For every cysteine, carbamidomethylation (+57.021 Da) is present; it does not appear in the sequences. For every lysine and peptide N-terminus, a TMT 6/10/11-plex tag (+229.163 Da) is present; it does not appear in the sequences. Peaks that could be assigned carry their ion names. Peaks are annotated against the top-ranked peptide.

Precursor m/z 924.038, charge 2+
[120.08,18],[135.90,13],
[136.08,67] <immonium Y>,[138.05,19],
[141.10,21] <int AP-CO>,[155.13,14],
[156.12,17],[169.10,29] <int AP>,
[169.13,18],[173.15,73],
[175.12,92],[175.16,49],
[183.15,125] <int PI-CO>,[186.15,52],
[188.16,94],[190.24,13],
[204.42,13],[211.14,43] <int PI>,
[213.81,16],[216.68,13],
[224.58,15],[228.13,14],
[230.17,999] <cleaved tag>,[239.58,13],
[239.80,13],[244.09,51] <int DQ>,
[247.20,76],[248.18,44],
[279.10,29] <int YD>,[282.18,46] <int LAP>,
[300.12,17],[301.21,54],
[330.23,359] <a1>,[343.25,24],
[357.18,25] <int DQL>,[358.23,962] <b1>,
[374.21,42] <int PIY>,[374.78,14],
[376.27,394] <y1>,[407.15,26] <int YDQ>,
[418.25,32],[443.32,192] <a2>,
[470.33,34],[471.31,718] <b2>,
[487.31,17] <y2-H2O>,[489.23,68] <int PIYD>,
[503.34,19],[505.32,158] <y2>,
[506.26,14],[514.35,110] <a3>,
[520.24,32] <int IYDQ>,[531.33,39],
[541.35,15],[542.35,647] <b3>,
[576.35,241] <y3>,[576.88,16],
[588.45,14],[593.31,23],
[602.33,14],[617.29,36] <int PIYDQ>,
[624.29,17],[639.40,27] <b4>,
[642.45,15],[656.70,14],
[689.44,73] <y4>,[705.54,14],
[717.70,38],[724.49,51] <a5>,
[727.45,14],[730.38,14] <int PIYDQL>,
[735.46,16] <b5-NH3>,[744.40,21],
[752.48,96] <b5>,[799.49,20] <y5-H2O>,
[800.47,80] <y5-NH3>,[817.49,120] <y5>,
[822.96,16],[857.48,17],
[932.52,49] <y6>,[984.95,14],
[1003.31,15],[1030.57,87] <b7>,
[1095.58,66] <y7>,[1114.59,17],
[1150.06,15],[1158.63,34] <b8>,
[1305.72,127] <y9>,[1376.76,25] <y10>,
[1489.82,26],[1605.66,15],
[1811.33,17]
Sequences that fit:
#1 QLAPIYDQLAEK (99%)
Mods: only the fixed ones
Calculated mass: 1846.0606 Da
Share of listed intensity explained: 83%
Cleavages seen: 11 of 11
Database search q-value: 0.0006
Order not fixed by the main ion series: none

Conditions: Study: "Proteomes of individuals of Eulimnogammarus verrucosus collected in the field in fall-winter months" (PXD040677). Recorded for this sample: organism: Eulimnogammarus verrucosus; material: whole body; setting: lake littoral, field collected. Proteins were digested with trypsin. Note that the instrument was Q Exactive HF. The peak lists were processed by MaxQuant, which moves fragments of known charge to their 1+ m/z.